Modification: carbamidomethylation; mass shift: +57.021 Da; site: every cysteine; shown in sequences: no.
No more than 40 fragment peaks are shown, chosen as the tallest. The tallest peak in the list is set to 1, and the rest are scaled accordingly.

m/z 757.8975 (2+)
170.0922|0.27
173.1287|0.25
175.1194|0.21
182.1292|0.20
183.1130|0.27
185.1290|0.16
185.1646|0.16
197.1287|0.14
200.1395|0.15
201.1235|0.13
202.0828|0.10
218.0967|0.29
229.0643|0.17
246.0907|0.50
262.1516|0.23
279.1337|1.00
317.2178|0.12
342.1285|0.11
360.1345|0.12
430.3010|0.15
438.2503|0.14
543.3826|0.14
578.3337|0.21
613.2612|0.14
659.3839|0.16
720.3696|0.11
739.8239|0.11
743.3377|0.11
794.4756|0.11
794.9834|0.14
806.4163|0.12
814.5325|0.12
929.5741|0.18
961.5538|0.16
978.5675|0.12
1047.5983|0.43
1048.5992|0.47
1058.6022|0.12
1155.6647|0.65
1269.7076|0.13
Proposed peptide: NMNPEDTAVILGLK
ID confidence: 0.99
Modifications: none
Precursor mass error: -0.4 ppm
Explained intensity: 35%
Bonds covered: 8 of 13
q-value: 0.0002
Observed mass: 1513.780 Da
Order taken from the database: N1-M2, T7-V9, G12-K14
Assigned peaks: 1155.6647 (y11) | 246.0907 (b2) | 218.0967 (a2) | 578.3337 (y11²⁺) | 929.5741 (y9) | 229.0643 (b2-NH3) | 430.3010 (y4) | 543.3826 (y5) | 1269.7076 (y12) | 317.2178 (y3) | 814.5325 (y8) | 1058.6022 (y10) | 360.1345 (b3) | 342.1285 (b3-H2O)

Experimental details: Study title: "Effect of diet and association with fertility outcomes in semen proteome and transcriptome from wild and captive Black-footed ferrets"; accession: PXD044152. Material from Mustela nigripes was analysed. Recorded for this sample: material: semen (pooled by diet group); method: C18 nanoLC 60 min, Orbitrap Exploris 480, data-dependent acquisition. The proteins underwent trypsin digestion.